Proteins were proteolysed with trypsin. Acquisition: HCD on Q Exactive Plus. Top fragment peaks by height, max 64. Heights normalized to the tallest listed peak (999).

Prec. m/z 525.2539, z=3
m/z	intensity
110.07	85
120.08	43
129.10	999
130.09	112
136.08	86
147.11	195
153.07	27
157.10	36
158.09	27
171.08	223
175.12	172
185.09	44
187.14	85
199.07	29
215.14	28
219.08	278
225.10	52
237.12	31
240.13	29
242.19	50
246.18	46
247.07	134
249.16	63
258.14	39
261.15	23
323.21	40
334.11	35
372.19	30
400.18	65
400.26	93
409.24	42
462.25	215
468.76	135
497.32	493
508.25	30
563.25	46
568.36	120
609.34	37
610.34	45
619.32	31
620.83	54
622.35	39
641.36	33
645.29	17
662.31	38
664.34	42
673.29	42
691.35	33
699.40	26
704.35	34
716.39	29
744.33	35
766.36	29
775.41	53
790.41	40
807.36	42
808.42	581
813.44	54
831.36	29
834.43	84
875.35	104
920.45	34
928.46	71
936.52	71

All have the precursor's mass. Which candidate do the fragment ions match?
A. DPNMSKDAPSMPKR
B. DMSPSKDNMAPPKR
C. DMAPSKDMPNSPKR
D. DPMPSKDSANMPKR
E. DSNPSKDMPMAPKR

B - DMSPSKDNMAPPKR. Tally of matched b and y ions: 3 for A, 13 for B, 4 for C, 3 for D and 5 for E.

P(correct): 99%
Assigned peaks: 497.32 y4, 219.08 a2, 175.12 y1, 247.07 b2, 568.36 y5, 875.35 b8, 400.26 y3, 928.46 y8, 249.16 y4++, 620.83 y11++, 813.44 y7, 664.34 y12++, 673.29 internal PSKDNM, 323.21 internal PPK, 334.11 b3, 158.09 y1-NH3, 699.40 y6